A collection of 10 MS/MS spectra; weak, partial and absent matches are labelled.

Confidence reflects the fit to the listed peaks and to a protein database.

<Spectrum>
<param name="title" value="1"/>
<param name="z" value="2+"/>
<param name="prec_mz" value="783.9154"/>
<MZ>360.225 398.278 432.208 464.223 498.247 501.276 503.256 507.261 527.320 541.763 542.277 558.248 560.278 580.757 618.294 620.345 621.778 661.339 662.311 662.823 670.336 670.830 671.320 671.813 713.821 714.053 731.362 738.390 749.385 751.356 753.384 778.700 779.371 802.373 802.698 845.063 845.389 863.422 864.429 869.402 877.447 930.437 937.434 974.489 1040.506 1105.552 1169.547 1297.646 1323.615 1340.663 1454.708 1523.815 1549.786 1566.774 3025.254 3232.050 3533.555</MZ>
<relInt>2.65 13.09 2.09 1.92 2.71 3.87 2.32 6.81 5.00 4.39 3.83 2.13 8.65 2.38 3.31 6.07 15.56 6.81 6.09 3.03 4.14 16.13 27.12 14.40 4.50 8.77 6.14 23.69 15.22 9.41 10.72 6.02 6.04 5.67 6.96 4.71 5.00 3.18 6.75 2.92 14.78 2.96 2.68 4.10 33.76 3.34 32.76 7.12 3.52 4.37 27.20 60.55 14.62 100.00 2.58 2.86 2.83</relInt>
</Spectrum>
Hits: {"LLK[+43.0058]EYQELM[+15.9949]NVK": 0.90}
Share of listed intensity explained: 26%
Stretches of unproven order: N10-K12
Assignments:
y8	1040.51
y9	1169.55
y10^2	670.83
y6	749.39
y7	877.45
b3	398.28
y4	507.26
y10-NH3^2	662.31
y5	620.35
b4	527.32
y10	1340.66
y9-CH4SO	1105.55
y3	360.23

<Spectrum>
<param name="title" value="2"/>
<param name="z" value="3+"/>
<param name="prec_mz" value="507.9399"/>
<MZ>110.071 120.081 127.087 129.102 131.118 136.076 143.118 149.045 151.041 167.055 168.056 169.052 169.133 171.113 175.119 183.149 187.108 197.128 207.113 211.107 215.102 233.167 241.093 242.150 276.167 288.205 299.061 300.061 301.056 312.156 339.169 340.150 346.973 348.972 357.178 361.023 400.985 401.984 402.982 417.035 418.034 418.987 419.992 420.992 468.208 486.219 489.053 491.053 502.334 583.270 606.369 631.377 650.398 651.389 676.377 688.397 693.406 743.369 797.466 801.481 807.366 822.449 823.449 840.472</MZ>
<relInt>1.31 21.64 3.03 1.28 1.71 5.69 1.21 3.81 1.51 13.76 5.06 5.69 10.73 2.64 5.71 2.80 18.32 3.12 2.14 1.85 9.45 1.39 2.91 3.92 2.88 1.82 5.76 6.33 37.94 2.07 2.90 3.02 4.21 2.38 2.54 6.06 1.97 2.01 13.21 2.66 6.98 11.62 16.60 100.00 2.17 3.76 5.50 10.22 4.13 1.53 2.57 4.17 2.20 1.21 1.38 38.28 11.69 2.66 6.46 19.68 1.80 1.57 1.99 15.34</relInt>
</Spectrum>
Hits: {"EDLQPVFSFK[+43.0058]IR": 0.40}
Assignments:
Imm-F	120.08
y6	840.47
y5	693.41
y1	175.12
b4	486.22
b3-H2O	340.15
y4	606.37
b4-H2O	468.21
y6-NH3	823.45
y2	288.21
y6-H2O	822.45
b5	583.27
y5-NH3	676.38

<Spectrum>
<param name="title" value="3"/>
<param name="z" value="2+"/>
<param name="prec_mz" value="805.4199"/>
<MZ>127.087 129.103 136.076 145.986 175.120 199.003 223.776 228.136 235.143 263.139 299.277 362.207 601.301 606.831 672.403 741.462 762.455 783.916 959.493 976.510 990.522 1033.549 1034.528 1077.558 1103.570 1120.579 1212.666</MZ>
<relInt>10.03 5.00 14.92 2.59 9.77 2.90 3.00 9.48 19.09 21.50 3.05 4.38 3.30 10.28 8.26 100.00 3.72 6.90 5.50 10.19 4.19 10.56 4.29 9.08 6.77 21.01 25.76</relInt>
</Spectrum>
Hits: {"YVVQSGPAK[+43.0058]DLSFR": 0.35}
Assignments:
b2	263.14
y10	1120.58
a2	235.14
Imm-Y	136.08
y9	1033.55
y8	976.51
y1	175.12
y8-NH3	959.49
b3	362.21

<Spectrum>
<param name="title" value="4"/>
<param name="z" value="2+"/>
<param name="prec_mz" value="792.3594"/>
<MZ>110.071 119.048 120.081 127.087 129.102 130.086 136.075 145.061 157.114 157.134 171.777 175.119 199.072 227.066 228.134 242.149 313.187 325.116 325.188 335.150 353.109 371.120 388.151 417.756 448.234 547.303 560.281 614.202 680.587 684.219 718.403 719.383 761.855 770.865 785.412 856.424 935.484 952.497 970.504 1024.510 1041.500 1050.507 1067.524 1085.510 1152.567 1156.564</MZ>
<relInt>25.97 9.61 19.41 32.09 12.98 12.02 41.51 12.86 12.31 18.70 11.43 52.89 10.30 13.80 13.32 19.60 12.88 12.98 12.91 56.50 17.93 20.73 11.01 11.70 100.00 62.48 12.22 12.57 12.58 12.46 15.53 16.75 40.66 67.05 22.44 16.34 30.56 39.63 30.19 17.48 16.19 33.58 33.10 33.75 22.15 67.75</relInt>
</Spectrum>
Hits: {"EDGSQDSFK[+43.0058]VLC[+57.0215]R": 0.90}
Share of listed intensity explained: 42%
Protein's organism: Pseudomonas aeruginosa
Stretches of unproven order: E1-Q5, S7-F8
Assignments:
y3	448.23
y4	547.30
y2	335.15
y1	175.12
y7	952.50
y8-NH3	1050.51
y8	1067.52
y7-NH3	935.48
b4-H2O	371.12
Imm-F	120.08
y5	718.40
b2-H2O	227.07
internal-GS	145.06
b6-H2O	614.20

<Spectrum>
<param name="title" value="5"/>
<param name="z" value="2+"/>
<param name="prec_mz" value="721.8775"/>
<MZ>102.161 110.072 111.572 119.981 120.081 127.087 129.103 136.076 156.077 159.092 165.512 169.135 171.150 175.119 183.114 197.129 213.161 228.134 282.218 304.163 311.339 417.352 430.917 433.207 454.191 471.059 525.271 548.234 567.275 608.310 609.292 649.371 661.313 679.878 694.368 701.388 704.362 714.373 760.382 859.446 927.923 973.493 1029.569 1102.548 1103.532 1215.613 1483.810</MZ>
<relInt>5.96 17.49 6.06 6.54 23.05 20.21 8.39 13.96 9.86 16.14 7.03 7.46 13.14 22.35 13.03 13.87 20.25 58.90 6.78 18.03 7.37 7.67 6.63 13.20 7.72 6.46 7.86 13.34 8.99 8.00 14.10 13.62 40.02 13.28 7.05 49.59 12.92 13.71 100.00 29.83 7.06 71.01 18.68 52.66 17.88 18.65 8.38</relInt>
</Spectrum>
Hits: {"GAVLENVVLDEER": 0.99}
Share of listed intensity explained: 54%
Protein's organism: Pseudomonas aeruginosa
Specificity: one end was not made by the enzyme
Stretches of unproven order: G1-V3
Assignments:
y6	760.38
y8	973.49
b3	228.13
y9	1102.55
y5	661.31
y7	859.45
y1	175.12
internal-VL	213.16
y10	1215.61
y2	304.16
y4	548.23
y3	433.21
b6-NH3	567.28
y10^2	608.31

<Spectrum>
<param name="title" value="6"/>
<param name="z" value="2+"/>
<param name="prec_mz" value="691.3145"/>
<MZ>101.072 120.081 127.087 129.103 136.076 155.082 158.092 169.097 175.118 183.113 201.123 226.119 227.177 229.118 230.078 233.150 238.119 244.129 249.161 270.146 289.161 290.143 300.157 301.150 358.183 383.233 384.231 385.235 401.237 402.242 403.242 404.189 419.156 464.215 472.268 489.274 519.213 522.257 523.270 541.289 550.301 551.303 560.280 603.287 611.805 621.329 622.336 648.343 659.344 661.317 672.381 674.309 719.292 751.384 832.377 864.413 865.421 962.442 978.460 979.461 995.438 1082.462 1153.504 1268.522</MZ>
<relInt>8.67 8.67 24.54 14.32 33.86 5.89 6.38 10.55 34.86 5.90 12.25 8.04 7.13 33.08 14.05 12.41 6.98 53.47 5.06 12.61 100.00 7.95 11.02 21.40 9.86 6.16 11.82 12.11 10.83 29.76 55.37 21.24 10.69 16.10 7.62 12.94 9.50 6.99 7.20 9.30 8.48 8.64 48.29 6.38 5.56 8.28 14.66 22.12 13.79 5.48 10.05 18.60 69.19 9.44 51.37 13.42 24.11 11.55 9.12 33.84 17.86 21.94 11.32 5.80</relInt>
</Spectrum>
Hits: {"LDASYIAEDN[+0.9840]NR": 0.85, "LDASYIAEDNN[+0.9840]R": 0.10}
Share of listed intensity explained: 38%
Protein's organism: Pseudomonas aeruginosa
Stretches of unproven order: A7-E8
Assignments (first sequence):
y2	289.16
y6	719.29
y7	832.38
y1	175.12
Imm-Y	136.08
b2	229.12
y9	1082.46
y3	404.19
y8	995.44
a2	201.12
y10	1153.50
b3	300.16
y4	519.21
y1-NH3	158.09
y11	1268.52

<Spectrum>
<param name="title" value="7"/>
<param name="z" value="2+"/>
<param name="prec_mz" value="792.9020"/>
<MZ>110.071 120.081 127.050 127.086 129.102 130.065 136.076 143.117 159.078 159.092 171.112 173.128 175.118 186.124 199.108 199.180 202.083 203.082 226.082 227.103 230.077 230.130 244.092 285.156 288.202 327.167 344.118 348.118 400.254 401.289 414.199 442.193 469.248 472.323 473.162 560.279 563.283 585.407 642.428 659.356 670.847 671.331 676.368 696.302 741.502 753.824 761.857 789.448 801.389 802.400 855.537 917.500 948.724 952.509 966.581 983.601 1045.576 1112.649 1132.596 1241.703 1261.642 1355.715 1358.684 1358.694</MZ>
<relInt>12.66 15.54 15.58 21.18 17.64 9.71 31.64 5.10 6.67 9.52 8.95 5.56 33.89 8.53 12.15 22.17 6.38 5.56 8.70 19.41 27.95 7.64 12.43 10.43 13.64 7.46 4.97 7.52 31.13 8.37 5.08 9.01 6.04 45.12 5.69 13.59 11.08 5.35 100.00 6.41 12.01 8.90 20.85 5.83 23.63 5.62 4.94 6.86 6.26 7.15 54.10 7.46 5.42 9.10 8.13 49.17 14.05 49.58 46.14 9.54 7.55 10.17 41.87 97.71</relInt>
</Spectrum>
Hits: {"GD[+57.0215]NEEQNVGIALLR": 0.35, "[+57.0215]-GDNEEQNVGIALLR": 0.35}
Assignments (first sequence):
y6	642.43
y8	855.54
y10	1112.65
y9	983.60
y4	472.32
y1	175.12
b2	230.08
y7	741.50
y2	288.20
internal-NE	244.09
y12	1355.72
y11	1241.70
internal-GI	171.11
internal-NE-H2O	226.08
y3	401.29
y9-NH3	966.58
a2	202.08
b4	473.16
y5	585.41
internal-GI-CO	143.12
b3	344.12

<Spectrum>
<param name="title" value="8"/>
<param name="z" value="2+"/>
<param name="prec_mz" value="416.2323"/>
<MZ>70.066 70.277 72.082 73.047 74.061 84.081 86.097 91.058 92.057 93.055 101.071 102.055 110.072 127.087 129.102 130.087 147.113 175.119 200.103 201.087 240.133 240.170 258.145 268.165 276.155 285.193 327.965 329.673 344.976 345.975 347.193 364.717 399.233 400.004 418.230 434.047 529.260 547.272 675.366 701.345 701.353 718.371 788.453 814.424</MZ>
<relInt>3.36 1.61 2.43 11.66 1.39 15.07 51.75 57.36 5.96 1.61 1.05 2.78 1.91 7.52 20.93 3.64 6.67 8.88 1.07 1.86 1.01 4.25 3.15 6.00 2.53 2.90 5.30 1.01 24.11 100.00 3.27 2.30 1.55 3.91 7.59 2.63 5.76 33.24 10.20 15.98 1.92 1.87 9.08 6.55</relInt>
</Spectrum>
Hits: {"LK[+43.0058]EAAEK": 0.85}
Share of listed intensity explained: 39%
Protein's organism: Pseudomonas aeruginosa
Stretches of unproven order: none
Assignments:
Imm-L/I	86.10
y5	547.27
y1-H2O	129.10
y6-NH3	701.35
Imm-K-NH3	84.08
y4	418.23
y1	147.11
b2-NH3	268.17
y5-H2O	529.26
y1-NH3	130.09
y3	347.19
y2-H2O	258.15
b2	285.19
Imm-E	102.06
y2	276.16
y6	718.37

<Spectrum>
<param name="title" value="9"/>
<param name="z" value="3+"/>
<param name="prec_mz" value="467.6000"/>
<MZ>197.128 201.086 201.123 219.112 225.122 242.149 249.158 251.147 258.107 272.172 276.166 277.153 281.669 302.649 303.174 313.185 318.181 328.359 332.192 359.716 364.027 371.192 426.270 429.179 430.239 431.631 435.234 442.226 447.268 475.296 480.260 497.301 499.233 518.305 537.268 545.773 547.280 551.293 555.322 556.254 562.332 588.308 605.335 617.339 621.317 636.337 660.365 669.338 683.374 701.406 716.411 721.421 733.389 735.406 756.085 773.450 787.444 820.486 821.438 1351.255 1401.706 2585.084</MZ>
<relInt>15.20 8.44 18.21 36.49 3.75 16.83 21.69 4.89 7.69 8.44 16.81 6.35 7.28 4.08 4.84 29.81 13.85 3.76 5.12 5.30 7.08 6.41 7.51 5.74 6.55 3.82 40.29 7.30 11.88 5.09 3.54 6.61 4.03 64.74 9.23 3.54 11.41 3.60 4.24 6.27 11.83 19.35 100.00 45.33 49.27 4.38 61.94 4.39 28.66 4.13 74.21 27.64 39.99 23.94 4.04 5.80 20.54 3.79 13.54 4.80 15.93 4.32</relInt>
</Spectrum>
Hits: {"LQALAGELSAK[+43.0058]TR": 0.90}
Share of listed intensity explained: 33%
Stretches of unproven order: L1-Q2, G6-E7, T12-R13
Assignments:
y5	605.34
y4	518.31
b3	313.19
b7	683.37
y5-NH3	588.31
b2	242.15
y2	276.17
y3	447.27
internal-AGE	258.11
b4	426.27
b5	497.30
y3-NH3	430.24
internal-LAGE	371.19
y6^2	359.72
y4-NH3^2	251.15
y5^2	303.17
b2-NH3	225.12

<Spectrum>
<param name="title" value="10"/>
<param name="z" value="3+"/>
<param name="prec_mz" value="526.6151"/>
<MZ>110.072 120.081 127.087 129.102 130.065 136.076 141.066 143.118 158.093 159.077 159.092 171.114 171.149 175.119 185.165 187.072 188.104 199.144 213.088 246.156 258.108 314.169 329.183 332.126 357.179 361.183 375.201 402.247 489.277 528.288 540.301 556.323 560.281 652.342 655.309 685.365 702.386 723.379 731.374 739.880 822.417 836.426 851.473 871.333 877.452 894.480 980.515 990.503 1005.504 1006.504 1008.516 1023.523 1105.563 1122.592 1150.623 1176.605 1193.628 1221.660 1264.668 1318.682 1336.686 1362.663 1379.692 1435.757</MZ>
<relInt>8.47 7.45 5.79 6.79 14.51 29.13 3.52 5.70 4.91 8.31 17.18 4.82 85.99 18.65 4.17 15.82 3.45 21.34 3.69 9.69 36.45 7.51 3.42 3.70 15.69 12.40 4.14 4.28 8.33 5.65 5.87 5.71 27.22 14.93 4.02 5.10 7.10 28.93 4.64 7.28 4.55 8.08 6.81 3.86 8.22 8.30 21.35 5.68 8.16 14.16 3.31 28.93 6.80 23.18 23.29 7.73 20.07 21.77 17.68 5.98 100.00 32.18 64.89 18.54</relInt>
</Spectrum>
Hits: {"VVDAAVEK[+43.0058]AYKGER": 0.90}
Share of listed intensity explained: 60%
Protein's organism: Pseudomonas aeruginosa
Stretches of unproven order: G12-E13
Assignments:
a2	171.15
y12	1379.69
internal-DAA	258.11
y12-NH3	1362.66
Imm-Y	136.08
y6	723.38
y8	1023.52
y9	1122.59
b2	199.14
y10	1193.63
y1	175.12
y11	1264.67
internal-DA	187.07
internal-VDAA	357.18
y5	652.34
y8-NH3	1006.50
y3	361.18
y4	489.28
internal-DA-CO	159.08
y7	894.48
y7-NH3	877.45
y8-H2O	1005.50
y10-NH3	1176.61
b3	314.17
y13^2	739.88
y9-NH3	1105.56
internal-AV-CO	143.12
y1-NH3	158.09
internal-AV	171.11
y13-NH3^2	731.37

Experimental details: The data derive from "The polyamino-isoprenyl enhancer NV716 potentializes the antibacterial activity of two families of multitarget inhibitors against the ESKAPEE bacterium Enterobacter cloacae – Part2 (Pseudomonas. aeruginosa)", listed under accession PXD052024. The origin of the sample is Pseudomonas aeruginosa BWHPSA046. Proteins were digested with trypsin. The spectra were recorded on Q Exactive Plus. The peak lists were processed by MaxQuant, which moves fragments of known charge to their 1+ m/z.